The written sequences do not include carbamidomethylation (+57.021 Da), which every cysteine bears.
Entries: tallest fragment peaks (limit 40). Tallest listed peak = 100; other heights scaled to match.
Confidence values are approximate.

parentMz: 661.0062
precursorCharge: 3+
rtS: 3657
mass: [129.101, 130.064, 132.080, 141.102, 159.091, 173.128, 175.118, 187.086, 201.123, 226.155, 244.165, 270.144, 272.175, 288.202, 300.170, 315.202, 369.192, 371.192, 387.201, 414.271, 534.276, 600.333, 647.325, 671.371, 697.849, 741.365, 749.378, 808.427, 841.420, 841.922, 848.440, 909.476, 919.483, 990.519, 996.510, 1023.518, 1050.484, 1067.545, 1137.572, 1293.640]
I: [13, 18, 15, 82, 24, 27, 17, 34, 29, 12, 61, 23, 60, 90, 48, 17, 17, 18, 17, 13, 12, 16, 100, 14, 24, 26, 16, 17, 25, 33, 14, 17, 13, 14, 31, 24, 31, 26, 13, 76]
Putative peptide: LWSLSTPEASTHAGEVAPK (confidence 0.99)
Mods: none | Formula: C88H137N23O29 | Calculated mass: 1979.9953 Da | Explained intensity: 64% | Bonds covered: 14 of 18 | Source protein: WD domain, G-beta repeat-containing protein (TGME49_201700, S8F6C0) | Observed mass: 1979.997 Da | Residues the ladder does not order: L1-W2, P7-E8, G14-E15, P18-K19
Annotation:
129.101	y(1)-H2O
159.091	immonium W
173.128	internal SL-CO
201.123	internal SL
226.155	y(2)-H2O
244.165	y(2)
272.175	a(2)
300.170	b(2)
315.202	y(3)
369.192	b(3)-H2O
387.201	b(3)
414.271	y(4)
534.276	y(11)(2+)
600.333	y(6)
647.325	y(13)(2+)
671.371	y(7)
697.849	y(14)(2+)
741.365	y(15)(2+)
808.427	y(8)
841.420	y(17)(2+)
841.922	y(17)(2+) M+1
909.476	y(9)
996.510	y(10)
1067.545	y(11)
1293.640	y(13)

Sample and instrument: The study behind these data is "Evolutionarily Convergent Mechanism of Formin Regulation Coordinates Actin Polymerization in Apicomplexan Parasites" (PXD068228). Derived from Toxoplasma gondii ME49. Conditions of this sample: strain: ME49; extract: in-gel tryptic digest. Proteins were subjected to digestion with trypsin. MS/MS acquired on Orbitrap Eclipse.